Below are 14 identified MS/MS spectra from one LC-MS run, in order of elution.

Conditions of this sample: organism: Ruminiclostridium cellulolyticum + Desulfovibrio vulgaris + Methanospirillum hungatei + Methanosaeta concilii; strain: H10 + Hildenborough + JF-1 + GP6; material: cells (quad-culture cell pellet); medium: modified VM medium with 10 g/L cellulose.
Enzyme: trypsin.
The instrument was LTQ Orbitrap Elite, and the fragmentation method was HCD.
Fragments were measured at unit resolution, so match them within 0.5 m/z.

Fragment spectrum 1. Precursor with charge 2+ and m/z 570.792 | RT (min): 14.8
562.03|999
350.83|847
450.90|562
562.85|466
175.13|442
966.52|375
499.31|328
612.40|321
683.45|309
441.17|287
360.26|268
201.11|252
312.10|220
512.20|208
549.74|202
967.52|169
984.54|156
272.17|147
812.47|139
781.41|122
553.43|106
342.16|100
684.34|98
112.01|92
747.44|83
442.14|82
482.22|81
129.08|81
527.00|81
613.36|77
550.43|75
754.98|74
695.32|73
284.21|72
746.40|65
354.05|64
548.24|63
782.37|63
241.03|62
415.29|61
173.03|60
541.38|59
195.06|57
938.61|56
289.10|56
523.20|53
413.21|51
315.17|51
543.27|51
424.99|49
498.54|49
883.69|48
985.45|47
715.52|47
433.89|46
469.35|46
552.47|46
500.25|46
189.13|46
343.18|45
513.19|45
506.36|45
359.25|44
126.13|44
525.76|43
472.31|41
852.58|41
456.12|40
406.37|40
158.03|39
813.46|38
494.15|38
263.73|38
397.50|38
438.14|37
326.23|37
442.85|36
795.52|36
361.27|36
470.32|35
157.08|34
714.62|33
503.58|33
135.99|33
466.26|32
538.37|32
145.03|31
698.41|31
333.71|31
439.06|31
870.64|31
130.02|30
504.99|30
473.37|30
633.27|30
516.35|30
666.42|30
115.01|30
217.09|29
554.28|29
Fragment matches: 112.01 (b1); 157.08 (y1-H2O); 175.13 (y1); 241.03 (b2); 272.17 (y2-NH3); 284.21 (a3); 289.10 (y2); 312.10 (b3); 342.16 (y3-H2O); 350.83 (y6^2); 360.26 (y3); 361.27 (y3 M+1); 413.21 (a4); 441.17 (b4); 442.14 (b4 M+1); 450.90 (y8^2); 494.15 (b5-H2O); 499.31 (y4-NH3); 500.25 (y4-NH3 M+1); 512.20 (b5); 513.19 (b5 M+1); 516.35 (y4); 562.03 (parent-H2O^2); 612.40 (y5-NH3); 613.36 (y5-NH3 M+1); 683.45 (y6-NH3); 684.34 (y6-NH3 M+1); 781.41 (b7); 782.37 (b7 M+1); 812.47 (y7-NH3); 813.46 (y7-NH3 M+1); 852.58 (b8); 966.52 (b9); 967.52 (b9 M+1)
Putative peptide: [Gln->pyro-Glu]-QEAEALRANR - 99%
Formula: C46H77N17O17 | Share of listed intensity explained: 63% | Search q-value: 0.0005 | Precursor neutral mass: 1139.569 Da

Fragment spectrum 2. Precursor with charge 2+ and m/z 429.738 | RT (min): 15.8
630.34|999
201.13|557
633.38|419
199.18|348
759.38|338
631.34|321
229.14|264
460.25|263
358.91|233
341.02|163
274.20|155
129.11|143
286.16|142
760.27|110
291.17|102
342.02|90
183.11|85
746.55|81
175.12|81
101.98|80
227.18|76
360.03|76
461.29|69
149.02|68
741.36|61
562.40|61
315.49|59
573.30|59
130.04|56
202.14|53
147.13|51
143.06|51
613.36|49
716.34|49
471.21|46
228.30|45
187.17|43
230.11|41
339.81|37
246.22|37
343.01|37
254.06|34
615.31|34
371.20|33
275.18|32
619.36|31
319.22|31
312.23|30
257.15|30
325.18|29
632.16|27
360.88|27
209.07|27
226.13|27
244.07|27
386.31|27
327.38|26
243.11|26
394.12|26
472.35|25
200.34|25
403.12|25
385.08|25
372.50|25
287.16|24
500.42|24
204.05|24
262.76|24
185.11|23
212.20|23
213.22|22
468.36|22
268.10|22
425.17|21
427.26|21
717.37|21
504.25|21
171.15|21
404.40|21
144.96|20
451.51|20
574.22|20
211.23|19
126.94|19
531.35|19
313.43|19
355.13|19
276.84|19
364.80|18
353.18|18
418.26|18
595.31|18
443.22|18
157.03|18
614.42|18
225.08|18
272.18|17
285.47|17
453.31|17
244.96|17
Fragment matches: 175.12 (y1); 201.13 (a2); 229.14 (b2); 257.15 (y2-NH3); 268.10 (b3-H2O); 274.20 (y2); 286.16 (b3); 460.25 (y4); 461.29 (y4 M+1); 573.30 (y5); 574.22 (y5 M+1); 613.36 (y6-NH3); 614.42 (y6-NH3 M+1); 630.34 (y6); 631.34 (y6 M+1); 741.36 (y7-H2O); 759.38 (y7); 760.27 (y7 M+1)
Putative peptide: VEGIGEVR - 99%
Formula: C36H63N11O13 | Share of listed intensity explained: 48% | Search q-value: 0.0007 | Precursor neutral mass: 857.461 Da

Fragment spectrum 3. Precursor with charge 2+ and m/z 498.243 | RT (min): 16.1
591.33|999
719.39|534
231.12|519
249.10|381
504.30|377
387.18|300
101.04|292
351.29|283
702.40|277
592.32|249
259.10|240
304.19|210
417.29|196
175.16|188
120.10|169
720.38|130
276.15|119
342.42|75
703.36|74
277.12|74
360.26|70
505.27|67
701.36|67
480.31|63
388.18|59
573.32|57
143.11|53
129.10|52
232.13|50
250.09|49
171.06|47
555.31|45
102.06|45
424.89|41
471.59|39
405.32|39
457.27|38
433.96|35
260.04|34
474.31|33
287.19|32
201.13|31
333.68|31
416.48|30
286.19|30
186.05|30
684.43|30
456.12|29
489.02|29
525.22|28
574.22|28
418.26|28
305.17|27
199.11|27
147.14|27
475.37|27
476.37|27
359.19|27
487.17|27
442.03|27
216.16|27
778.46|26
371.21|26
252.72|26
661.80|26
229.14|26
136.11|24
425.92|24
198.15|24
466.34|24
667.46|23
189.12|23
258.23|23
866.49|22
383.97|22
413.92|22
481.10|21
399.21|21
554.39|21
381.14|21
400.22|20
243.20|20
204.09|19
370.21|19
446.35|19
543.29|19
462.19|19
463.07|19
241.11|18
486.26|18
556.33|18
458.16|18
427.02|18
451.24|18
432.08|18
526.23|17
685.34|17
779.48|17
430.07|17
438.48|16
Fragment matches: 120.10 (immonium F); 175.16 (y1); 249.10 (a2); 259.10 (b2-H2O); 286.19 (y2-H2O); 304.19 (y2); 351.29 (y6-H2O^2); 387.18 (b3-H2O); 417.29 (y3); 418.26 (y3 M+1); 474.31 (b4-H2O); 504.30 (y4); 505.27 (y4 M+1); 573.32 (y5-H2O); 591.33 (y5); 592.32 (y5 M+1); 701.36 (y6-H2O); 702.40 (y6-NH3); 703.36 (y6-NH3 M+1); 719.39 (y6); 720.38 (y6 M+1); 866.49 (y7)
Putative peptide: EFQSSLER - 99%
Formula: C42H66N12O16 | Share of listed intensity explained: 61% | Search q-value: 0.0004 | Precursor neutral mass: 994.471 Da

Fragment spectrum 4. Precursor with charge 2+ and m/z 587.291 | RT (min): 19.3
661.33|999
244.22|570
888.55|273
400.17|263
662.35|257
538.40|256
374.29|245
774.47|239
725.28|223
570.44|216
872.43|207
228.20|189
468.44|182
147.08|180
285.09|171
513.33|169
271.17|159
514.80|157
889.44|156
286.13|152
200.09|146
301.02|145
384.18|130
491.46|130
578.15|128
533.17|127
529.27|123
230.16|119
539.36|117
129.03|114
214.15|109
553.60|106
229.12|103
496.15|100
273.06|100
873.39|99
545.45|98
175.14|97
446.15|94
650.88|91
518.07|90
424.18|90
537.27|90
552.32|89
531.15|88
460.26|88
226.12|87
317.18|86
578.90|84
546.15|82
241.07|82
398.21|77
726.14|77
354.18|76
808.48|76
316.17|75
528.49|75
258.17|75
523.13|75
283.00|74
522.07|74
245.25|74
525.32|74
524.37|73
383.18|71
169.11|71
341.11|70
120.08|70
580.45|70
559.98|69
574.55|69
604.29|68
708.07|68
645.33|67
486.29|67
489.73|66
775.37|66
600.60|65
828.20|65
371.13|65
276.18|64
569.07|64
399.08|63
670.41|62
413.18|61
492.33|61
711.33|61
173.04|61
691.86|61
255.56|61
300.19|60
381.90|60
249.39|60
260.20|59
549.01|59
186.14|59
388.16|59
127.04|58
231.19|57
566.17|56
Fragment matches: 147.08 (y1); 173.04 (b2); 226.12 (y2-H2O); 244.22 (y2); 258.17 (a3); 383.18 (b4-NH3); 400.17 (b4); 446.15 (y4); 496.15 (b5-NH3); 513.33 (b5); 533.17 (y5); 552.32 (b6-H2O); 570.44 (b6); 604.29 (y6); 661.33 (y7); 662.35 (y7 M+1); 711.33 (b8-NH3); 774.47 (y8); 775.37 (y8 M+1); 888.55 (y9); 889.44 (y9 M+1)
Putative peptide: DGINIGASSDPK - 99%
Formula: C48H80N14O20 | Share of listed intensity explained: 36% | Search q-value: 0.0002 | Precursor neutral mass: 1172.567 Da

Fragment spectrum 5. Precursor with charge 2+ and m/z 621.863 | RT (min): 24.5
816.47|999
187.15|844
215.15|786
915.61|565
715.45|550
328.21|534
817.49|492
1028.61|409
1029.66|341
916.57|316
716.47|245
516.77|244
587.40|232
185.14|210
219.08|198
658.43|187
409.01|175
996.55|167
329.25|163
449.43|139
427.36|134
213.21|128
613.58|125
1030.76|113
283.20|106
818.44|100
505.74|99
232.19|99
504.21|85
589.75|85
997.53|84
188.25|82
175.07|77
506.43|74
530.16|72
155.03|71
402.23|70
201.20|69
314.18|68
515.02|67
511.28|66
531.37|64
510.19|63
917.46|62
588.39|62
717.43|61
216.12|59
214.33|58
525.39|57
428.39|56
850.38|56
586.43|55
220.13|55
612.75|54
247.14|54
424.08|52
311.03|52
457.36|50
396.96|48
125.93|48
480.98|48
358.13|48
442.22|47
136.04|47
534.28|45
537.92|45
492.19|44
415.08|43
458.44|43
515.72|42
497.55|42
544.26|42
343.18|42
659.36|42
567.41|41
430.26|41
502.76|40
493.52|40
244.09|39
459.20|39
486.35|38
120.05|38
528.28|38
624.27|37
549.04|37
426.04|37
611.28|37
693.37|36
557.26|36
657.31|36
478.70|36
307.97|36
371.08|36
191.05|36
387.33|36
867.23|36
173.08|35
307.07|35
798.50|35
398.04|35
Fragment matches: 187.15 (a2); 215.15 (b2); 232.19 (y2); 328.21 (b3); 402.23 (y4); 409.01 (y9^2); 427.36 (b4); 449.43 (y10-H2O^2); 567.41 (b6-H2O); 587.40 (y6); 588.39 (y6 M+1); 658.43 (y7); 659.36 (y7 M+1); 715.45 (y8); 716.47 (y8 M+1); 798.50 (y9-H2O); 816.47 (y9); 817.49 (y9 M+1); 915.61 (y10); 916.57 (y10 M+1); 1028.61 (y11); 1029.66 (y11 M+1)
Putative peptide: TIIVTGAGQGIGR - 99%
Formula: C53H95N17O17 | Share of listed intensity explained: 59% | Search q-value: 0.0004 | Precursor neutral mass: 1241.711 Da

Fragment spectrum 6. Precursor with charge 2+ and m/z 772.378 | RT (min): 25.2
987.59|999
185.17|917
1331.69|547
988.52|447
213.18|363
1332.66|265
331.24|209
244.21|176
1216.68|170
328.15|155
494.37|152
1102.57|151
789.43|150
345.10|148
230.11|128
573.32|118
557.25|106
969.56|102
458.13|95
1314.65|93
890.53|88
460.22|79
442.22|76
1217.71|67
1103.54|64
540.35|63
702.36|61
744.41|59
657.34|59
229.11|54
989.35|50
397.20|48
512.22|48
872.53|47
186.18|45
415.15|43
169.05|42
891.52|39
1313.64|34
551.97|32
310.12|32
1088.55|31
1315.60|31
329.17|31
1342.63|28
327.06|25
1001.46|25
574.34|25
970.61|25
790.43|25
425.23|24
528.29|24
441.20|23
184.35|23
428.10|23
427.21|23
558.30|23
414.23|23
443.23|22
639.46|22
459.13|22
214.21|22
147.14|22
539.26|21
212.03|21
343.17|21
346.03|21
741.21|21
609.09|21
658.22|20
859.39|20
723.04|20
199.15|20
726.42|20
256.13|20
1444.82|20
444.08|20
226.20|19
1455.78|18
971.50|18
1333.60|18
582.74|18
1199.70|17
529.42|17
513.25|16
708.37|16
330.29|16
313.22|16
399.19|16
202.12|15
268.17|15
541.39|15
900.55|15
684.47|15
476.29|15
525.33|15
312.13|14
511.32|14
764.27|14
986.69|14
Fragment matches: 147.14 (y1); 185.17 (a2); 213.18 (b2); 244.21 (y2); 310.12 (b3-H2O); 328.15 (b3); 331.24 (y3); 414.23 (a4); 425.23 (b4-NH3); 460.22 (y4); 494.37 (y9^2); 539.26 (b5-H2O); 540.35 (b5-NH3); 541.39 (b5-NH3 M+1); 551.97 (y10^2); 557.25 (b5); 558.30 (b5 M+1); 573.32 (y5); 574.34 (y5 M+1); 702.36 (y6); 723.04 (y13^2); 789.43 (y7); 790.43 (y7 M+1); 872.53 (y8-H2O); 890.53 (y8); 891.52 (y8 M+1); 969.56 (y9-H2O); 987.59 (y9); 988.52 (y9 M+1); 1102.57 (y10); 1103.54 (y10 M+1); 1216.68 (y11); 1217.71 (y11 M+1); 1313.64 (y12-H2O); 1314.65 (y12-NH3); 1315.60 (y12-NH3 M+1); 1331.69 (y12); 1332.66 (y12 M+1)
Putative peptide: VIDNDPTSELESPK - 99%
Formula: C65H106N16O27 | Share of listed intensity explained: 76% | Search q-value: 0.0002 | Precursor neutral mass: 1542.741 Da

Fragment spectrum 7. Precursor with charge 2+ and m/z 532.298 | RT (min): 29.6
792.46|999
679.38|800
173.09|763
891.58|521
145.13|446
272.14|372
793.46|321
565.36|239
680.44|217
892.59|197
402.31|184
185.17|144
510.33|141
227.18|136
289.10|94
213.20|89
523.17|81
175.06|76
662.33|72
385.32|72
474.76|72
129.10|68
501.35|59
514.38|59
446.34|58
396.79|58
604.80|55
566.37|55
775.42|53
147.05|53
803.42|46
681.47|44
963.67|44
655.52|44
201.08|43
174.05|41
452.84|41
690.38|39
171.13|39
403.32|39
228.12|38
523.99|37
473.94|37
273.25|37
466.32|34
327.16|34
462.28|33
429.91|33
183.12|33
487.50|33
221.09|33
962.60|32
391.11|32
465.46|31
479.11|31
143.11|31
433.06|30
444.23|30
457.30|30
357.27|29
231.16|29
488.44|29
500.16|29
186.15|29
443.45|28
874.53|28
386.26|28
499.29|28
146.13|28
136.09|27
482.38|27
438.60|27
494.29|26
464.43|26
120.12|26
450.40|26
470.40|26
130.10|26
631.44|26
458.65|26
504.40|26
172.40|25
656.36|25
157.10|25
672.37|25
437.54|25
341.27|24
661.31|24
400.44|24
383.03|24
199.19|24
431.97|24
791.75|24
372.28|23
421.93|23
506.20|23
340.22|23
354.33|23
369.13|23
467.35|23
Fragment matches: 136.09 (immonium Y); 145.13 (a2); 157.10 (y1-H2O); 173.09 (b2); 175.06 (y1); 272.14 (b3); 289.10 (y2); 402.31 (y3); 403.32 (y3 M+1); 499.29 (b5); 523.17 (parent-H2O^2); 565.36 (y4); 566.37 (y4 M+1); 679.38 (y5); 680.44 (y5 M+1); 792.46 (y6); 793.46 (y6 M+1); 874.53 (y7-NH3); 891.58 (y7); 892.59 (y7 M+1); 962.60 (y8)
Putative peptide: TAVLNYLNR - 99%
Formula: C47H78N14O14 | Share of listed intensity explained: 64% | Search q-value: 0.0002 | Precursor neutral mass: 1062.581 Da

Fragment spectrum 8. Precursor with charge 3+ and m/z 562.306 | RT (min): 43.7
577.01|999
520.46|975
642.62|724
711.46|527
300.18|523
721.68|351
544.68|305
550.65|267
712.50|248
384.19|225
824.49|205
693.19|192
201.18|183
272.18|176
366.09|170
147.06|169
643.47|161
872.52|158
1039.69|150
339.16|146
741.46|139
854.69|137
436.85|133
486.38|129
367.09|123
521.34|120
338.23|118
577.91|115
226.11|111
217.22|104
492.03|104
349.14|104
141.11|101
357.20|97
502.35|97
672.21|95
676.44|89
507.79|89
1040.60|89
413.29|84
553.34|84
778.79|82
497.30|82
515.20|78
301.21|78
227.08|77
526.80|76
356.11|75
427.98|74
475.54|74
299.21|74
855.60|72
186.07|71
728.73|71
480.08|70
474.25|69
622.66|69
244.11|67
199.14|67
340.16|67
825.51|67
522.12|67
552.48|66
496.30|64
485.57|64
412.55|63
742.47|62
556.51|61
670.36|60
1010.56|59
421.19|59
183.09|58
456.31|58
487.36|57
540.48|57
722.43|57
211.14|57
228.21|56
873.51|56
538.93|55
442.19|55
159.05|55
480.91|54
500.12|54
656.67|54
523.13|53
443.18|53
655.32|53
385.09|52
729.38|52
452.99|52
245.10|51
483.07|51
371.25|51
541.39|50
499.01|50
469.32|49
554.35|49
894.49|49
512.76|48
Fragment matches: 147.06 (y1); 226.11 (b2-H2O); 244.11 (b2); 384.19 (b4-H2O); 385.09 (b4-H2O M+1); 427.98 (y7^2); 486.38 (y4); 487.36 (y4 M+1); 492.03 (y8^2); 520.46 (y9^2); 577.01 (y10^2); 642.62 (y11^2 or y5); 693.19 (y12^2); 721.68 (y13^2); 741.46 (y6); 742.47 (y6 M+1); 778.79 (y14^2); 854.69 (y7); 855.60 (y7 M+1); 1039.69 (y9); 1040.60 (y9 M+1)
Putative peptide: ENGTMLGQLVRPLEK - 99%
Formula: C72H125N21O23S | Share of listed intensity explained: 39% | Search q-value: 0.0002 | Precursor neutral mass: 1683.896 Da

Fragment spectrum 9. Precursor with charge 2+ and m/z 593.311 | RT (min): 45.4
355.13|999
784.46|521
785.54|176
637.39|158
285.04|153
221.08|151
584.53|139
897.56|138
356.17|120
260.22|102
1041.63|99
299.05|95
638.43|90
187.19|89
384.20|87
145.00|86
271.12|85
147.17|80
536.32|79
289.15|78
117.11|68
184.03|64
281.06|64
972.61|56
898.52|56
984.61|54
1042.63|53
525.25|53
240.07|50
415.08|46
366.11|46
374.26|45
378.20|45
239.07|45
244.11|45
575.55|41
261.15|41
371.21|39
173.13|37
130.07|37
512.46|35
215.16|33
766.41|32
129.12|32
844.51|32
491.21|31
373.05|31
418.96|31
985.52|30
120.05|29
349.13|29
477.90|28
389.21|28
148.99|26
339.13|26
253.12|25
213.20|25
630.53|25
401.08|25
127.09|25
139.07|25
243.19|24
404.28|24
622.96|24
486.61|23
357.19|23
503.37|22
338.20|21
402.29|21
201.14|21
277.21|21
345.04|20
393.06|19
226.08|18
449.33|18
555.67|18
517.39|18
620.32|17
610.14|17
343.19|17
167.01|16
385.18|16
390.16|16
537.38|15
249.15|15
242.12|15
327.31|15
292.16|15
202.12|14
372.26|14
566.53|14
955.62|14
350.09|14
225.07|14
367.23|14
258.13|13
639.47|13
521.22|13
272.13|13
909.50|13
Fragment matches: 117.11 (a2); 120.05 (immonium F); 127.09 (b2-H2O); 129.12 (y1-H2O); 145.00 (b2); 147.17 (y1); 184.03 (b3-H2O); 243.19 (y2-NH3); 260.22 (y2); 271.12 (b4-H2O); 289.15 (b4); 374.26 (a5); 384.20 (b5-H2O); 385.18 (b5-H2O M+1); 389.21 (y3); 536.32 (y4); 537.38 (y4 M+1); 584.53 (parent-H2O^2); 637.39 (y5); 766.41 (y6-H2O); 784.46 (y6); 785.54 (y6 M+1); 897.56 (y7); 984.61 (y8); 985.52 (y8 M+1); 1041.63 (y9); 1042.63 (y9 M+1)
Putative peptide: GSGSIFTFEIK - 99%
Formula: C55H84N12O17 | Share of listed intensity explained: 41% | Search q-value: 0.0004 | Precursor neutral mass: 1184.607 Da

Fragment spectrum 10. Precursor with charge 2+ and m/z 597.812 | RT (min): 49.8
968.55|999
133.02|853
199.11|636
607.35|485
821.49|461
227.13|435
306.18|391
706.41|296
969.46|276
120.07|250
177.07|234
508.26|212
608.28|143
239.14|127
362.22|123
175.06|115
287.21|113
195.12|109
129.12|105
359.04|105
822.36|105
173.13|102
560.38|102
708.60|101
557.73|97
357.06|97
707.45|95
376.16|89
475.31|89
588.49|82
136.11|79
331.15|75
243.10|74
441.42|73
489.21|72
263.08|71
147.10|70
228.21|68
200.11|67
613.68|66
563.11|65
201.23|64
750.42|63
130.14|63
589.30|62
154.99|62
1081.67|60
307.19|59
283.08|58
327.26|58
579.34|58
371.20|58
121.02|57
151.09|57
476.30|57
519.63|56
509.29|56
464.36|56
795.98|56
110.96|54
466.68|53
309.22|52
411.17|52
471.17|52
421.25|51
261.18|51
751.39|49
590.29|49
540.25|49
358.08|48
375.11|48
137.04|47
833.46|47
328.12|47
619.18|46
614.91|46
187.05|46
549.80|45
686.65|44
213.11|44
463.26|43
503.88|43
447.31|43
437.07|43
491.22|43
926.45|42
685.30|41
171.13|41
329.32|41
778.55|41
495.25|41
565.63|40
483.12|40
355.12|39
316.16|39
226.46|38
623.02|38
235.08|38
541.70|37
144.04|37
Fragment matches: 120.07 (immonium F); 175.06 (y1); 199.11 (a2); 227.13 (b2); 306.18 (y2); 421.25 (y3); 491.22 (y4-NH3); 508.26 (y4); 509.29 (y4 M+1); 560.38 (a5); 588.49 (b5); 607.35 (y5); 608.28 (y5 M+1); 706.41 (y6); 707.45 (y6 M+1); 821.49 (y7); 822.36 (y7 M+1); 968.55 (y8); 969.46 (y8 M+1); 1081.67 (y9)
Putative peptide: LLFDVVSDMR - 99%
Formula: C53H87N13O16S | Share of listed intensity explained: 48% | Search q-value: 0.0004 | Precursor neutral mass: 1193.609 Da

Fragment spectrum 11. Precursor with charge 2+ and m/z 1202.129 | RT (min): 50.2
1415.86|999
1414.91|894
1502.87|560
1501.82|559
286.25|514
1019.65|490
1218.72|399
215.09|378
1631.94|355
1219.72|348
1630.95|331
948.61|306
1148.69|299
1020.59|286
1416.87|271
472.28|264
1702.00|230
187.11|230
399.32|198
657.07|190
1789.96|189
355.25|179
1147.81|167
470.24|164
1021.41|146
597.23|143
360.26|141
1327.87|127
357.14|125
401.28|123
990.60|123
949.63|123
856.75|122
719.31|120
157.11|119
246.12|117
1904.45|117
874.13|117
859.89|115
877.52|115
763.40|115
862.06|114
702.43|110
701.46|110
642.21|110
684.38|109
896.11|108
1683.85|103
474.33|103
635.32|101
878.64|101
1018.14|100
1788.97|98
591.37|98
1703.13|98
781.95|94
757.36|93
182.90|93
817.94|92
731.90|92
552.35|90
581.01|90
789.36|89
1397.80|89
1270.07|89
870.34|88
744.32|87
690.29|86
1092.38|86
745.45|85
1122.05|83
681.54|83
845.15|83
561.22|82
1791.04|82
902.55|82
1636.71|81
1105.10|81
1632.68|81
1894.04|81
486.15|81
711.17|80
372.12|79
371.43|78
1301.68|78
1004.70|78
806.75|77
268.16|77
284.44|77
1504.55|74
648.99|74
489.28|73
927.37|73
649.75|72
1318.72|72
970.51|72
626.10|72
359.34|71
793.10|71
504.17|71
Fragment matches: 157.11 (y1-H2O); 215.09 (b2); 246.12 (y2); 268.16 (b3-H2O); 286.25 (b3); 359.34 (y3); 371.43 (a4); 399.32 (b4); 472.28 (y4 or a5); 635.32 (y5); 684.38 (b7-H2O); 702.43 (b7); 763.40 (y6); 877.52 (y7); 902.55 (b9); 948.61 (y8); 949.63 (y8 M+1); 1019.65 (y9); 1020.59 (y9 M+1); 1147.81 (y10); 1218.72 (y11); 1219.72 (y11 M+1); 1397.80 (y13-NH3); 1414.91 (y13); 1501.82 (y14); 1502.87 (y14 M+1); 1630.95 (y15); 1631.94 (y15 M+1); 1702.00 (y16); 1703.13 (y16 M+1); 1788.97 (y17)
Putative peptide: TIAITDSAESPVAQAANQYLLAR - 99%
Formula: C104H171N29O36 | Share of listed intensity explained: 49% | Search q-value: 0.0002 | Precursor neutral mass: 2402.243 Da

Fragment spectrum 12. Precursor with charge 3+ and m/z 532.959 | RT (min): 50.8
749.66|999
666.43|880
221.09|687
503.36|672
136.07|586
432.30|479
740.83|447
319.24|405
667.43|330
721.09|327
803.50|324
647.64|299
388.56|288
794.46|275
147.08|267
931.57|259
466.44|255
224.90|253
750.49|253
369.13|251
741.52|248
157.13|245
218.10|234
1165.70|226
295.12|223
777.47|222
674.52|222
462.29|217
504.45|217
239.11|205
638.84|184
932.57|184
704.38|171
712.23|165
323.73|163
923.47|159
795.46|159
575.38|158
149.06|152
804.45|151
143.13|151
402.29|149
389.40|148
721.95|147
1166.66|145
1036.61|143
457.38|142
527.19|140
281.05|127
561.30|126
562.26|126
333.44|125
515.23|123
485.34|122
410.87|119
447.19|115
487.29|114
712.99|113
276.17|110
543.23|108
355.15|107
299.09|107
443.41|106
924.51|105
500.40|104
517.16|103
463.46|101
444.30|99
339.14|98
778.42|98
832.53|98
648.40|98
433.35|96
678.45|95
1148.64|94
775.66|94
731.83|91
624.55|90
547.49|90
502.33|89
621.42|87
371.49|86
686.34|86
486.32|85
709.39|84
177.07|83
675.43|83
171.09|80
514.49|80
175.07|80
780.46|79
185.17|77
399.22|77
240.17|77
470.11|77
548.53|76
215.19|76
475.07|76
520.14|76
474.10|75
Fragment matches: 136.07 (immonium Y); 147.08 (y1); 157.13 (b2); 218.10 (y2); 276.17 (a3); 319.24 (y3); 402.29 (b7^2); 432.30 (y4 or b4); 462.29 (y8^2); 466.44 (b8^2); 485.34 (y5-H2O); 503.36 (y5); 504.45 (y5 M+1); 527.19 (parent-H2O^3); 561.30 (b5); 647.64 (y11^2); 666.43 (y6); 667.43 (y6 M+1); 674.52 (b6); 675.43 (b6 M+1); 721.09 (y12^2); 749.66 (y13^2); 794.46 (y7); 795.46 (y7 M+1); 803.50 (b7); 804.45 (b7 M+1); 923.47 (y8); 924.51 (y8 M+1); 931.57 (b8); 932.57 (b8 M+1); 1036.61 (y9); 1148.64 (y10-NH3 or b10-NH3); 1165.70 (y10 or b10)
Putative peptide: VGFKELEQYALTAK - 99%
Formula: C74H117N17O22 | Share of listed intensity explained: 51% | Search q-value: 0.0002 | Precursor neutral mass: 1595.855 Da

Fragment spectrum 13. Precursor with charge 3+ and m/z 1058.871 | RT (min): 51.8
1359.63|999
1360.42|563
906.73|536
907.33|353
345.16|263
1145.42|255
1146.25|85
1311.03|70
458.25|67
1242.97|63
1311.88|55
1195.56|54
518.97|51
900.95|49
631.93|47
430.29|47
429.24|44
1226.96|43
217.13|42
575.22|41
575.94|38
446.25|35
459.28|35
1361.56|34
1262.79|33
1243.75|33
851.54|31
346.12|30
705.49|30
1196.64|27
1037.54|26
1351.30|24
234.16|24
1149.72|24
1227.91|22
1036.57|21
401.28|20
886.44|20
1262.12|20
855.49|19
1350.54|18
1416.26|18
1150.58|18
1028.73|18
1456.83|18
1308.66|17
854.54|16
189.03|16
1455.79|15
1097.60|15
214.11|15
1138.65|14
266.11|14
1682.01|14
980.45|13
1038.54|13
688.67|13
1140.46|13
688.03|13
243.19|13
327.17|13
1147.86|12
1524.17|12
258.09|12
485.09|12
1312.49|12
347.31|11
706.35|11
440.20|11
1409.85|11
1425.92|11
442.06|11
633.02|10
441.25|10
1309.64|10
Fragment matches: 217.13 (b2); 234.16 (y2); 345.16 (b3); 429.24 (y4-NH3); 430.29 (a4); 446.25 (y4); 458.25 (b4); 705.49 (b7-H2O); 706.35 (b7-H2O M+1); 886.44 (b8); 906.73 (y26^3); 1037.54 (y10); 1038.54 (y10 M+1); 1145.42 (y22^2); 1195.56 (y12); 1196.64 (y12 M+1); 1226.96 (y23^2); 1311.03 (y25^2); 1359.63 (y26^2)
Putative peptide: SEQIPPAYPPENVALLFLGTGEYGGKPDSK - 99%
Formula: C145H220N34O46 | Share of listed intensity explained: 55% | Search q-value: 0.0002 | Precursor neutral mass: 3173.591 Da

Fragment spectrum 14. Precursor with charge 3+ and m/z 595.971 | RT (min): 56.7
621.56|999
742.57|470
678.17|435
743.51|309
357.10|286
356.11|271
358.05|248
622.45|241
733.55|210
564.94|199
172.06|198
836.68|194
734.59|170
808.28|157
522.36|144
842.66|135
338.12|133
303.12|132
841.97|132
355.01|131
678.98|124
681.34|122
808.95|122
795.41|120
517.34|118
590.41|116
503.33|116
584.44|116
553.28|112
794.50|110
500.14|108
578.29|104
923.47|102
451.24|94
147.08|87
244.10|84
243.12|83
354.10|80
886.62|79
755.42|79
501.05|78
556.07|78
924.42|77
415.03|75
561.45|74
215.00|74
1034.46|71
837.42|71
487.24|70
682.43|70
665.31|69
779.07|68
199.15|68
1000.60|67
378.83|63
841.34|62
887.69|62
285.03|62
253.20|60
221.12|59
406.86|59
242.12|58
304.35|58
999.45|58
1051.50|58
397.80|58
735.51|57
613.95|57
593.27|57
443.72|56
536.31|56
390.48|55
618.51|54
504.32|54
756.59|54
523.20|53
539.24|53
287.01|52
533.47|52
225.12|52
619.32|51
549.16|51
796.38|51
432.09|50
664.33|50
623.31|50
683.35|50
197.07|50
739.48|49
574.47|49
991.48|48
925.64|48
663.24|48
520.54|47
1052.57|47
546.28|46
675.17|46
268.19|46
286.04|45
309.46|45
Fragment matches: 147.08 (y1); 172.06 (b2); 303.12 (y2 or b3); 432.09 (b4); 500.14 (y8^2); 503.33 (y4); 564.94 (y9^2); 621.56 (y10^2); 678.17 (y11^2); 733.55 (b13-H2O^2 or y12-H2O^2); 742.57 (y12^2 or b13^2); 755.42 (y6); 808.28 (y13^2); 836.68 (y14^2); 999.45 (y8)
Putative peptide: NGMEIIELMHDISRK - 99%
Formula: C75H128N22O24S2 | Share of listed intensity explained: 33% | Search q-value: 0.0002 | Precursor neutral mass: 1784.891 Da